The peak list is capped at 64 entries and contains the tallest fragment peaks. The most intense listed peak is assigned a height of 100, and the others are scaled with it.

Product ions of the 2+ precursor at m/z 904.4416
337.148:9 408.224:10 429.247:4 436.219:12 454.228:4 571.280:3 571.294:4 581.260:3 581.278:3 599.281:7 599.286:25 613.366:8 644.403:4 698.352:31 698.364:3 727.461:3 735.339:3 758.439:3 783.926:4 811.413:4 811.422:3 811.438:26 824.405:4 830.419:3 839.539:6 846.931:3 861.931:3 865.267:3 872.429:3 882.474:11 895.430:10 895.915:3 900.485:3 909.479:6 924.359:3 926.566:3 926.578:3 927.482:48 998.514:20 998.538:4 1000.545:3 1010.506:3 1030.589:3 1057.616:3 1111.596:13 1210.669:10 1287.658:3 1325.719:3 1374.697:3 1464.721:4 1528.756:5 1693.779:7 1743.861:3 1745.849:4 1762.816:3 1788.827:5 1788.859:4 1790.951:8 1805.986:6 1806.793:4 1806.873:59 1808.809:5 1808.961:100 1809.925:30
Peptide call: M[Oxidation]TNASDDMSLLAIQGPK [90%]
Molecular formula: C74H126N20O28S2
Theoretical neutral mass: 1806.8492 Da
Mass error: +10.8 ppm
Backbone bonds with an ion: 7 of 16
Protein's organism: Chryseobacterium nematophagum
Neutral mass: 1806.869 Da
Fragment assignments: 429.247 = y(4), 613.366 = y(6), 839.539 = y(8), 865.267 = b(8)-NH3, 872.429 = precursor-CH4SO^2, 895.430 = precursor-H2O^2, 895.915 = precursor-NH3^2, 926.566 = y(9), 1057.616 = y(10), 1287.658 = y(12), 1374.697 = y(13)

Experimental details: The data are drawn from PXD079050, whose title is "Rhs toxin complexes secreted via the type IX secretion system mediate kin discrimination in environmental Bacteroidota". Sample source (organism): Chryseobacterium nematophagum. Enzyme used for proteolysis: trypsin. Data acquired on timsTOF HT.